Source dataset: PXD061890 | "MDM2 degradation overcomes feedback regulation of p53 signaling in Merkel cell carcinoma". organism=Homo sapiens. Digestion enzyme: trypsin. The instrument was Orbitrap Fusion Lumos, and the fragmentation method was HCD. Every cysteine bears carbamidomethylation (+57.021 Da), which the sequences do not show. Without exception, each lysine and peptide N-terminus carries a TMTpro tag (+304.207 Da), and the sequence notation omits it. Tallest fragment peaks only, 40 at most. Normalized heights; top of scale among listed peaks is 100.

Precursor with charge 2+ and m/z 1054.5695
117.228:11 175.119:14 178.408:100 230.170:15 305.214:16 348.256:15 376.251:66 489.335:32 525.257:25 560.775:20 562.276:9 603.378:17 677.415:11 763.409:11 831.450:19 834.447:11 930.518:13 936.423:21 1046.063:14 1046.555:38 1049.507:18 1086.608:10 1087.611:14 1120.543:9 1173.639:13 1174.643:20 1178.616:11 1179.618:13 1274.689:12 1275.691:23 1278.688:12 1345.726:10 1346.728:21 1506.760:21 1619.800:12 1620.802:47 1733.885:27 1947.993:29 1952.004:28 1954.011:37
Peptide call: AINCATSGVVGLVNCLR
Est. probability: 99%
Other contenders: none
Modifications: only the fixed ones
Chemical formula: C82[13C]7H155N25[15N]2O27S2
Calculated mass: 2107.1203 Da
Precursor error: +2.0 ppm
Share of listed intensity explained: 37%
Bond coverage: 11 of 16
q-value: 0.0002
Protein match: Fatty acid synthase (FASN, P49327)
Location: 1445-1461
Order taken from the database: G8-V9, G11-V13, N14-L16
Ion assignments:
117.228 11 ?
175.119 14 y1
178.408 100 ?
230.170 15 ?
305.214 16 tag ion
348.256 15 a1
376.251 66 b1
489.335 32 b2
525.257 25 ?
560.775 20 ?
562.276 9 y4
603.378 17 b3
677.415 11 ?
763.409 11 b4
831.450 19 y7
834.447 11 b5
930.518 13 y8
936.423 21 ?
1046.063 14 precursor-NH3²⁺
1046.555 38 ?
1049.507 18 ?
1086.608 10 y10
1087.611 14 ?
1120.543 9 ?
1173.639 13 y11
1174.643 20 ?
1178.616 11 b9
1179.618 13 b9 13C
1274.689 12 y12
1275.691 23 ?
1278.688 12 ?
1345.726 10 y13
1346.728 21 ?
1506.760 21 ?
1619.800 12 y15
1620.802 47 ?
1733.885 27 ?
1947.993 29 ?
1952.004 28 ?
1954.011 37 ?